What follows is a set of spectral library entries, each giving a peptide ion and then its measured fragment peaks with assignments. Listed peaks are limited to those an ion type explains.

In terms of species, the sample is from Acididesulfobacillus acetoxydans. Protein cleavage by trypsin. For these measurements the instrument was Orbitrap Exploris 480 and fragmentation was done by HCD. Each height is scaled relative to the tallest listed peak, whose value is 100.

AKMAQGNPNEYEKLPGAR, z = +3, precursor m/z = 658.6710
BEGIN PEAKS
136.077 ... 27 <Imm-Y>
175.121 ... 41 <y1>
200.140 ... 54 <b2>
331.186 ... 21 <b3>
400.231 ... 100 <y4>
513.322 ... 37 <y5>
637.335 ... 55 <y11²⁺>
641.405 ... 34 <y6>
722.873 ... 25 <y13²⁺>
723.373 ... 41 <y13²⁺+i>
770.460 ... 37 <y7>
778.898 ... 35 <b14-H2O²⁺>
786.905 ... 23 <y14²⁺>
822.412 ... 70 <y15²⁺>
887.939 ... 74 <y16²⁺>
933.535 ... 29 <y8>
1273.686 ... 48 <y11>
END PEAKS
Match confidence: 99%

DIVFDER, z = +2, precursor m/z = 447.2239
BEGIN PEAKS
102.055 ... 1 <Imm-E>
120.081 ... 4 <Imm-F>
158.093 ... 1 <y1-NH3>
175.120 ... 9 <y1>
201.125 ... 100 <a2>
229.120 ... 26 <b2>
263.104 ... 1 <internal FD>
286.151 ... 1 <y2-H2O>
287.137 ... 2 <y2-NH3>
304.163 ... 47 <y2>
310.177 ... 2 <b3-H2O>
328.187 ... 2 <b3>
362.172 ... 1 <internal VFD>
402.166 ... 2 <y3-NH3>
419.190 ... 10 <y3>
549.232 ... 2 <y4-NH3>
566.260 ... 41 <y4>
648.297 ... 2 <y5-NH3>
665.328 ... 75 <y5>
END PEAKS
Match confidence: 99%

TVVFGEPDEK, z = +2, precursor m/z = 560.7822
BEGIN PEAKS
120.081 ... 15 <Imm-F>
129.103 ... 35 <y1-H2O>
147.114 ... 12 <y1>
173.129 ... 100 <a2>
201.124 ... 74 <b2>
276.157 ... 10 <y2>
300.195 ... 13 <b3>
488.237 ... 57 <y4>
674.303 ... 41 <y6>
821.372 ... 62 <y7>
920.442 ... 64 <y8>
END PEAKS
Match confidence: 99%

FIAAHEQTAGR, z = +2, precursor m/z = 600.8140
BEGIN PEAKS
110.072 ... 12 <Imm-H>
120.081 ... 27 <Imm-F>
175.121 ... 6 <y1>
233.166 ... 73 <a2>
261.161 ... 35 <b2>
280.142 ... 6 <internal AAH>
332.199 ... 28 <b3>
399.699 ... 56 <y7²⁺>
404.226 ... 8 <y4>
435.217 ... 31 <y8²⁺>
462.227 ... 5 <y9-NH3²⁺>
470.736 ... 77 <y9²⁺>
512.301 ... 9 <a5>
527.279 ... 35 <y10²⁺>
532.285 ... 24 <y5>
540.296 ... 8 <b5>
661.330 ... 50 <y6>
669.338 ... 7 <b6>
798.391 ... 64 <y7>
869.428 ... 42 <y8>
940.466 ... 100 <y9>
END PEAKS
Match confidence: 99%